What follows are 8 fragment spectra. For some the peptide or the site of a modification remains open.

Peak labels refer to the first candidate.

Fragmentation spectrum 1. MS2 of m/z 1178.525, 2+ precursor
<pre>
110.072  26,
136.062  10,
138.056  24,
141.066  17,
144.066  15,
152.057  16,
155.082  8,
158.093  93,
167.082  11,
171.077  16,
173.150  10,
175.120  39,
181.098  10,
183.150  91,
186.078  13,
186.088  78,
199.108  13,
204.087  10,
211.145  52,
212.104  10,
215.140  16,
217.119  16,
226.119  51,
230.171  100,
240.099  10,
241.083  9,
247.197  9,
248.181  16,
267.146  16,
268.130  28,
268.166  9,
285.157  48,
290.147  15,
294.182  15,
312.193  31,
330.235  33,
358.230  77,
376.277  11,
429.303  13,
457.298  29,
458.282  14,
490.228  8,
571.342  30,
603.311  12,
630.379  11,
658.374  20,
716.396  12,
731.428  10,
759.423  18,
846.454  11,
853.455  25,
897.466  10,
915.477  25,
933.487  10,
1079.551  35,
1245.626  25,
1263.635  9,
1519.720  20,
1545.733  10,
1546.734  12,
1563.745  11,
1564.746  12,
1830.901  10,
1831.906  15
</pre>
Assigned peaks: 175.120 is y1, 290.147 is y2, 490.228 is y4, 603.311 is y5, 716.396 is y6, 853.455 is y7, 1079.551 is y9, 358.230 is b1, 457.298 is b2, 571.342 is b3, 658.374 is b4, 759.423 is b5, 846.454 is b6, 158.093 is y1-NH3, 1245.626 is y11-H3PO4, 915.477 is b7-H3PO4, 330.235 is a1, 429.303 is a2, 630.379 is a4, 731.428 is a5, 110.072 is imm. H, 230.171 is whole tag
Ranking:
1. (tmt)-QVNSTSS(ph)PS(ph)PEHLLAEDR - probable
Backbone bonds with an ion: 13 of 17
Organism: Mus musculus

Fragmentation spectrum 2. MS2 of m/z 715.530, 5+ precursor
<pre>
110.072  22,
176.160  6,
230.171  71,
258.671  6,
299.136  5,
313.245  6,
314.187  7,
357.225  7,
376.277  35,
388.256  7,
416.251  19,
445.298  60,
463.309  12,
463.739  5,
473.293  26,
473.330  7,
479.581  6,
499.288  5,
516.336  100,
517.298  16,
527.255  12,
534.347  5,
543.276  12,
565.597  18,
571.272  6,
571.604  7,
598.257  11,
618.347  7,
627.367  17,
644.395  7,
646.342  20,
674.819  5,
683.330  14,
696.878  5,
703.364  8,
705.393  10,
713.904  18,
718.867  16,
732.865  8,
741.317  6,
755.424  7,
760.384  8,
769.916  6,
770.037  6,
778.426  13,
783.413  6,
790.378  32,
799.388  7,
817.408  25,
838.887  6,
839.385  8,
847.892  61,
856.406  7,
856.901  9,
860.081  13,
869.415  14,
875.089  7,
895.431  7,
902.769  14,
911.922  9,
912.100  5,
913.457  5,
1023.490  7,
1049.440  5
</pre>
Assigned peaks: 376.277 is y1, 543.276 is y2, 416.251 is b1, 517.298 is b2, 646.342 is b3, 703.364 is b4, 760.384 is b5, 817.408 is b6, 598.257 is b14 3+, 445.298 is y2-H3PO4, 516.336 is y3-H3PO4, 258.671 is y3-H3PO4 2+, 644.395 is y4-H3PO4, 527.255 is y7-H2O 2+, 713.904 is y11-H3PO4 2+, 778.426 is y12-H3PO4 2+, 499.288 is b2-H2O, 1023.490 is b8-H3PO4, 683.330 is b11-H3PO4 2+, 732.865 is b12-H3PO4 2+, 790.378 is b13-H3PO4 2+, 847.892 is b14-H3PO4 2+, 911.922 is b15-H3PO4 2+, 388.256 is a1, 618.347 is a3, 299.136 is internal-PSN, 357.225 is internal-SLR, 110.072 is imm. H, 230.171 is whole tag
Ranking:
1. (tmt)-WTEGGGHS(ph)REGVDDQESLRPSNQQAS(ph)K(tmt) - probable
2. (tmt)-WTEGGGHS(ph)REGVDDQES(ph)LRPSNQQASK(tmt) - unlikely
Backbone bonds with an ion: 9 of 26
Organism: Mus musculus

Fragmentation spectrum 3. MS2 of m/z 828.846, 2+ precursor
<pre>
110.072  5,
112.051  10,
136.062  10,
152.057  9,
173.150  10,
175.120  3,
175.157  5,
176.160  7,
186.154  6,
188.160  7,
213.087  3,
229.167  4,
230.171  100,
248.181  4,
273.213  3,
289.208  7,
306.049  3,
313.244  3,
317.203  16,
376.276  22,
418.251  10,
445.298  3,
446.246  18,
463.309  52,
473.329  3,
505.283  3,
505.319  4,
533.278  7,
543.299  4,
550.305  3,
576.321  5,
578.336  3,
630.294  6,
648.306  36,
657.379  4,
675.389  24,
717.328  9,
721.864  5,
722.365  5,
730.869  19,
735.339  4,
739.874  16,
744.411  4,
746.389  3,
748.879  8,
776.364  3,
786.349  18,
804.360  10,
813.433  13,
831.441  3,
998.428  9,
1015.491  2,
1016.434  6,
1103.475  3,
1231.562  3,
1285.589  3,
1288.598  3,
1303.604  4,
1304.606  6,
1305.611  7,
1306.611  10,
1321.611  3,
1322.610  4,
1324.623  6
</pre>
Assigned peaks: 376.276 is y1, 463.309 is y2, 578.336 is y3, 675.389 is y4, 317.203 is b1, 446.246 is b2, 533.278 is b3, 648.306 is b4, 445.298 is y2-H2O, 657.379 is y4-H2O, 744.411 is y5-H3PO4, 630.294 is b4-H2O, 717.328 is b5-H3PO4, 289.208 is a1, 418.251 is a2, 505.283 is a3, 230.171 is whole tag
Ranking:
1. (tmt)-SESDS(ph)S(ph)PDSK(tmt) - confident
Backbone bonds with an ion: 8 of 9
Organism: Mus musculus

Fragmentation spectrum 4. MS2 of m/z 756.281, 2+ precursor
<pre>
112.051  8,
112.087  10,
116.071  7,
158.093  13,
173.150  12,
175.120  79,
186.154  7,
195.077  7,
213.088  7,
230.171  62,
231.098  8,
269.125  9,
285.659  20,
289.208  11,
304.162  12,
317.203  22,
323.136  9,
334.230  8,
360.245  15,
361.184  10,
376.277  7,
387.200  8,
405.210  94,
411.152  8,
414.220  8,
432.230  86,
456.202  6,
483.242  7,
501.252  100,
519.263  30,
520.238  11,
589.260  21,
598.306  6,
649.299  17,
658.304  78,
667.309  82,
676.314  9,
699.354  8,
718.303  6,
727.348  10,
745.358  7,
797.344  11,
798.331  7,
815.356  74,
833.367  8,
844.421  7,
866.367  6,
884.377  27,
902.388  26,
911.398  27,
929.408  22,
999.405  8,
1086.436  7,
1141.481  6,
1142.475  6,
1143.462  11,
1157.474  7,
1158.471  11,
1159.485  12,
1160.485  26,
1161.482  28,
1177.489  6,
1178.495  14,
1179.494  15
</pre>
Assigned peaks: 175.120 is y1, 304.162 is y2, 405.210 is y3, 520.238 is y4, 317.203 is b1, 432.230 is b2, 158.093 is y1-NH3, 387.200 is y3-H2O, 589.260 is y5-H3PO4, 718.303 is y6-H3PO4, 815.356 is y7-H3PO4, 414.220 is b2-H2O, 501.252 is b3-H3PO4, 598.306 is b4-H3PO4, 727.348 is b5-H3PO4, 289.208 is a1, 213.088 is internal-TE-H2O, 231.098 is internal-TE, 112.087 is imm. R-NH3, 230.171 is whole tag
Ranking:
1. (tmt)-SDS(ph)PES(ph)DTER - probable
2. (tmt)-SDS(ph)PESDT(ph)ER - unlikely
Backbone bonds with an ion: 6 of 9
Organism: Mus musculus

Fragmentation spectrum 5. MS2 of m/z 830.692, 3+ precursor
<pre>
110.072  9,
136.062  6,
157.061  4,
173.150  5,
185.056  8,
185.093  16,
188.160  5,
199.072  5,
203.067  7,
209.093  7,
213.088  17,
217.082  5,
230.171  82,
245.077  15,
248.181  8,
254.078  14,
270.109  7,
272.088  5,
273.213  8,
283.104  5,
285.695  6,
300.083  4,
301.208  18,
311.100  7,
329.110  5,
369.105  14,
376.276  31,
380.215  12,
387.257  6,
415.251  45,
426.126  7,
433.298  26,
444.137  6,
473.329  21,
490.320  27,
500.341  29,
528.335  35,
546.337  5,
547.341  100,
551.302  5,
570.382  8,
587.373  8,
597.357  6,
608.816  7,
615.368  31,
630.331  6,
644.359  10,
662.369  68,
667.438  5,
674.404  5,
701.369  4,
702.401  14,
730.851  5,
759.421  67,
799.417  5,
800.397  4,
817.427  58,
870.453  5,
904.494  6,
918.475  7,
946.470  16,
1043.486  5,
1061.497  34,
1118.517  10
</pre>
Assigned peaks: 376.276 is y1, 433.298 is y2, 490.320 is y3, 547.341 is y4, 662.369 is y5, 759.421 is y6, 380.215 is y6 2+, 301.208 is b1, 415.251 is b2, 528.335 is b3, 615.368 is b4, 702.401 is b5, 817.427 is b6, 946.470 is b7, 1061.497 is b8, 1118.517 is b9, 644.359 is y5-H2O, 870.453 is y7-H2O, 597.357 is b4-H2O, 799.417 is b6-H2O, 800.397 is b6-NH3, 1043.486 is b8-H2O, 273.213 is a1, 387.257 is a2, 500.341 is a3, 587.373 is a4, 674.404 is a5, 918.475 is a7, 185.056 is internal-SD-H2O, 185.093 is internal-PD-CO, 203.067 is internal-SD, 213.088 is internal-PD, 217.082 is internal-DE-CO, 245.077 is internal-DE, 270.109 is internal-PDG, 230.171 is whole tag
Ranking:
1. (tmt)-ANLSSDEDGS(ph)SDDEPDGGGK(tmt) - possible
2. (tmt)-ANLSSDEDGSS(ph)DDEPDGGGK(tmt) - possible
Organism: Mus musculus

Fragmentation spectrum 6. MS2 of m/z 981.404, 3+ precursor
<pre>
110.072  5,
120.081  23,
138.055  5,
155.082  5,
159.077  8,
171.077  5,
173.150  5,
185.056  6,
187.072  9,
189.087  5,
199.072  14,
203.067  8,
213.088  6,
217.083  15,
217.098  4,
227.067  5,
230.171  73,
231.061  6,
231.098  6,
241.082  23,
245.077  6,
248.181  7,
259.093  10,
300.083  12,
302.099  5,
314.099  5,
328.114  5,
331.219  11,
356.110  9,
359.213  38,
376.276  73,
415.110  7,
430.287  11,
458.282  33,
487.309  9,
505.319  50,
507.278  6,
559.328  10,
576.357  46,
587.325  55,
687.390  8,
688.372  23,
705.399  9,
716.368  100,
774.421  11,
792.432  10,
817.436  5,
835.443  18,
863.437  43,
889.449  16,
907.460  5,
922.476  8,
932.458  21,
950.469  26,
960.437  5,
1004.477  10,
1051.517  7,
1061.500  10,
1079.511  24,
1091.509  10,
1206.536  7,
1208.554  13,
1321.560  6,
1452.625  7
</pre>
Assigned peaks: 376.276 is y1, 505.319 is y2, 576.357 is y3, 705.399 is y4, 792.432 is y5, 907.460 is y6, 359.213 is b1, 458.282 is b2, 587.325 is b3, 716.368 is b4, 863.437 is b5, 950.469 is b6, 1079.511 is b7, 1208.554 is b8, 1452.625 is b10, 487.309 is y2-H2O, 687.390 is y4-H2O, 688.372 is y4-NH3, 774.421 is y5-H2O, 889.449 is y6-H2O, 1004.477 is y7-H2O, 1091.509 is y8-H3PO4, 1206.536 is y9-H3PO4, 1321.560 is y10-H3PO4, 932.458 is b6-H2O, 1061.500 is b7-H2O, 331.219 is a1, 430.287 is a2, 559.328 is a3, 835.443 is a5, 922.476 is a6, 1051.517 is a7, 159.077 is internal-DA-CO, 185.056 is internal-DS-H2O, 187.072 is internal-DA, 189.087 is internal-SE-CO, 199.072 is internal-SE-H2O, 203.067 is internal-DS, 217.083 is internal-SE, 227.067 is internal-ED-H2O, 231.061 is internal-DD, 231.098 is internal-EE-CO, 241.082 is internal-EE-H2O, 245.077 is internal-ED, 259.093 is internal-EE, 302.099 is internal-DAD, 120.081 is imm. F, 230.171 is whole tag
Ranking:
1. (tmt)-EVEEFSEEEDADDS(ph)DDSEAEK(tmt) - likely
2. (tmt)-EVEEFSEEEDADDSDDS(ph)EAEK(tmt) - unlikely
Organism: Mus musculus

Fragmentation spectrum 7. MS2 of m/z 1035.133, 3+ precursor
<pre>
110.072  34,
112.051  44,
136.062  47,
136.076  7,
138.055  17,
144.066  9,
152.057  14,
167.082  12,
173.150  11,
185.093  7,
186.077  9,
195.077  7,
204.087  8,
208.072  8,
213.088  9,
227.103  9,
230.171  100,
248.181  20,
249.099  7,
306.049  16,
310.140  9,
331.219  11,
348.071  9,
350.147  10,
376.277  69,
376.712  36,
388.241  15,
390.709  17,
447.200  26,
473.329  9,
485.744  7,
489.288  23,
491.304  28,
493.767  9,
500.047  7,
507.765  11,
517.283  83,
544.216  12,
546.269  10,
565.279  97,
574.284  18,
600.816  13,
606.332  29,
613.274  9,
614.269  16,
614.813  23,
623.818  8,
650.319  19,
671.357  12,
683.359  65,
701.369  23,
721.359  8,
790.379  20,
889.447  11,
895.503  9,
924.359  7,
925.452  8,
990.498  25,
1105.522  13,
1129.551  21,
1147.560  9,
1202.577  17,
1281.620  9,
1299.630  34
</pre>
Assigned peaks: none
Ranking: no peptide assigned

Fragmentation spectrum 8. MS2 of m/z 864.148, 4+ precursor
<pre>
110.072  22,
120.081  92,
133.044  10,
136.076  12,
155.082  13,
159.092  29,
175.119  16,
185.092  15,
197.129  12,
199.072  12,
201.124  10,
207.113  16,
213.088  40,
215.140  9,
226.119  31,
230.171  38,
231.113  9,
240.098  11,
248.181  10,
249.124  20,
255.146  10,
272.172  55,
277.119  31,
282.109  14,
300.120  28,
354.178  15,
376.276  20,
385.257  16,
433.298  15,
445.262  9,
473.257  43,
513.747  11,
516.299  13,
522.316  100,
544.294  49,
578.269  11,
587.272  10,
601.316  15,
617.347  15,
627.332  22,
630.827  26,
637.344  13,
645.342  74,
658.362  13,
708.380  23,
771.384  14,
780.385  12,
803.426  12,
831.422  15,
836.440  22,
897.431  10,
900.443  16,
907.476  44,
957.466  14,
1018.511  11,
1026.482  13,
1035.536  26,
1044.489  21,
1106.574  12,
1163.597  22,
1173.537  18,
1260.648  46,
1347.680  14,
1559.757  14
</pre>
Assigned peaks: 175.119 is y1, 272.172 is y2, 385.257 is y3, 522.316 is y4, 637.344 is y5, 708.380 is y6, 836.440 is y7, 907.476 is y8, 1035.536 is y9, 1106.574 is y10, 1163.597 is y11, 1260.648 is y12, 630.827 is y12 2+, 1347.680 is y13, 1559.757 is y15, 780.385 is y15 2+, 897.431 is y17 2+, 473.257 is b3, 544.294 is b4, 645.342 is b5, 831.422 is b6, 255.146 is y2-NH3, 627.332 is b5-H2O, 900.443 is b7-H3PO4, 957.466 is b8-H3PO4, 1044.489 is b9-H3PO4, 1173.537 is b10-H3PO4, 445.262 is a3, 516.299 is a4, 617.347 is a5, 803.426 is a6, 155.082 is internal-PG, 185.092 is internal-SP, 201.124 is internal-IS, 213.088 is internal-PD, 226.119 is internal-PGA, 249.124 is internal-EF-CO, 277.119 is internal-EF, 282.109 is internal-PDS-H2O, 300.120 is internal-PDS, 354.178 is internal-PGAQ, 110.072 is imm. H, 120.081 is imm. F, 159.092 is imm. W, 230.171 is whole tag
Ranking:
1. (tmt)-GGEATWS(ph)GSEFEISFPDSPGAQAQADHLPR - possible
2. (tmt)-GGEATWSGS(ph)EFEISFPDSPGAQAQADHLPR - possible
Organism: Mus musculus

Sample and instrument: The sample analysed here came from Mus musculus.